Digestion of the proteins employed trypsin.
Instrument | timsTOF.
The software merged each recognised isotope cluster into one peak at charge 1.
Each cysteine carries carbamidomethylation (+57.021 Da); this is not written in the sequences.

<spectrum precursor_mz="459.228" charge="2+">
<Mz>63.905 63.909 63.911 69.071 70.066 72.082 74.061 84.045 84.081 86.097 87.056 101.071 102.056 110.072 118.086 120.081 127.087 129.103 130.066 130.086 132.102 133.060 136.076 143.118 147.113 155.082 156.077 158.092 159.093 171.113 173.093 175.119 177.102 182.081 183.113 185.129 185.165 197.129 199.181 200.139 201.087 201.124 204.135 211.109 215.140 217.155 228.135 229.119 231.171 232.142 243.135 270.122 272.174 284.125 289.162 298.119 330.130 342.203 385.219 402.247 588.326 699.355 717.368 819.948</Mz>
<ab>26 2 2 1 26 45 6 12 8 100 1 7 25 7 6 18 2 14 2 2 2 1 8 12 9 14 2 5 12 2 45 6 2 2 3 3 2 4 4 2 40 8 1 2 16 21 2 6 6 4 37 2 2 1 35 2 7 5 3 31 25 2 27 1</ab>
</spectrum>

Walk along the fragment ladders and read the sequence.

The precursor, m/z 459.228 with charge state 2+, has neutral mass 916.441 Da.

y series read C-terminus first; origin at water plus a proton (19.018):
y1 175.119: +156.101 = R
y2 232.142: +57.023 = G
y3 289.162: +57.020 = G
y4 402.247: +113.085 = L/I
y5 588.326: +186.079 = W
y6 717.368: +129.042 = E
From the final y ion to the whole peptide (MH+): 200.08 = a gap that could be A + E

Reading from the N-terminal end, the b series starts at a proton (1.007):
b2 201.087: +200.080 = a gap that could be A + E
b3 330.130: +129.043 = E

So far the sequence reads (200.080 Da)EWLGGR, with masses in place of the unread parts. I and L are not distinguished.

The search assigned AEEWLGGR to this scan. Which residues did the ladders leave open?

200.080 Da is AE, whose residues add up to 200.080.
Total: 916.440 Da calculated, 916.441 Da from the precursor.

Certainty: very strong
Matched peaks: 86.10 imm L/I, 173.09 a2, 201.09 b2, 289.16 y3, 402.25 y4, 717.37 y6, 588.33 y5, 102.06 imm E, 143.12 internal LG-CO, 84.05 imm E-H2O, 159.09 imm W, 330.13 b3, 175.12 y1, 158.09 y1-NH3, 232.14 y2, 385.22 y4-NH3, 228.14 internal LGG, 699.36 y6-H2O, 171.11 internal LG